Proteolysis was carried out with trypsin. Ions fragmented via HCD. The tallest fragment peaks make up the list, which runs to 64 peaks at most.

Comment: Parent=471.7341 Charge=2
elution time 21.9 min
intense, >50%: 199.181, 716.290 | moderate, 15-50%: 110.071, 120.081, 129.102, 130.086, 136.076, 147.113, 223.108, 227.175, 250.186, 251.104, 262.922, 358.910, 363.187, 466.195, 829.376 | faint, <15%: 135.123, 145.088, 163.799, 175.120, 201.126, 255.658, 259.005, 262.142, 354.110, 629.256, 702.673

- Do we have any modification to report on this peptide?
  Negative.

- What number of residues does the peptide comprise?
  It has 8 residues.

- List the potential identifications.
  LISYCTDK
Match confidence: almost certain, 99%

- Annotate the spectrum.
  129.102 y1-H2O
130.086 y1-NH3
136.076 Y immonium
147.113 y1
199.181 a2
223.108 internal-SY-CO
227.175 b2
251.104 internal-SY
262.142 y2
354.110 internal-SYC
363.187 y3
466.195 y4
629.256 y5
716.290 y6
829.376 y7

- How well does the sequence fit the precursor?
  Against the calculated m/z of 471.7337, the error is +0.9 ppm.

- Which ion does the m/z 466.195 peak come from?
  At m/z 466.195 the ion is y4, which denotes the last 4 residues (CTDK), charge 1+.

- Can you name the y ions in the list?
  y1, y2, y3, y4, y5, y6 and y7.

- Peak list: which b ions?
  b2.